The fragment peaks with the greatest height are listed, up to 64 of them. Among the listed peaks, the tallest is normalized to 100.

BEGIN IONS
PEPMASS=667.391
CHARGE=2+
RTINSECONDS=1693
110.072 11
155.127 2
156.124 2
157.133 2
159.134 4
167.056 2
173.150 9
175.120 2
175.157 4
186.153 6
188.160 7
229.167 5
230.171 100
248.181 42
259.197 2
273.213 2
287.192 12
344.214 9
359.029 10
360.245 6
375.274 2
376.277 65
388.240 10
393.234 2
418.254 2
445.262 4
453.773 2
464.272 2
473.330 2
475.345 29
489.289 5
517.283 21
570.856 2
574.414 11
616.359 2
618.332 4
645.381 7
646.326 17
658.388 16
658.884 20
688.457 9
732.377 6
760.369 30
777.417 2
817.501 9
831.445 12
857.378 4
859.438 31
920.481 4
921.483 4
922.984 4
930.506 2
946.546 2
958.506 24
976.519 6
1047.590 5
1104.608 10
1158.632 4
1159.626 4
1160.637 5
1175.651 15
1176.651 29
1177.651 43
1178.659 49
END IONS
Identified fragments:
ion	m/z
y1 +K[+229.1629]	376.277
y2 +V	475.345
y3 +V	574.414
y4 +N	688.457
y5 +E	817.501
y6 +E	946.546
y7 +T	1047.590
b1 +[+229.1629]-G	287.192
b2 +T	388.240
b3 +E	517.283
b4 +E	646.326
b5 +N	760.369
b6 +V	859.438
b7 +V	958.506
a1	259.197
a2	360.245
a3	489.289
a4	618.332
a5	732.377
a6	831.445
a7	930.506
precursor-H2O²⁺	658.388
precursor-NH3²⁺	658.884
tag ion	230.171
Proposed peptides:
1) [+229.1629]-GTEENVVK[+229.1629] [99%]
Modified residues: a TMT 6/10/11-plex tag on the N-terminus and a TMT 6/10/11-plex tag on K8
Theoretical neutral mass: 1332.7655 Da
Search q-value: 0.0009
Source protein: Interferon-induced GTP-binding protein Mx (LOC112841624, I3KX14)
Residues: 238-245
Species: Oreochromis niloticus
Measured neutral mass: 1332.767 Da
Order not fixed by the main ion series: none

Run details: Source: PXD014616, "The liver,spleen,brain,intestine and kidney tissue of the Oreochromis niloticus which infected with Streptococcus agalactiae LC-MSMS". The sample under study is from Oreochromis niloticus niloticus. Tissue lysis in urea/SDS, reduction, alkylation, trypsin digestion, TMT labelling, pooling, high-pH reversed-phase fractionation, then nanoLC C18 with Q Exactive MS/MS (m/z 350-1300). Sample conditions: fraction: 5. Proteolysis was carried out with trypsin. Mass spectrometer: Q Exactive. Fragmentation method: HCD.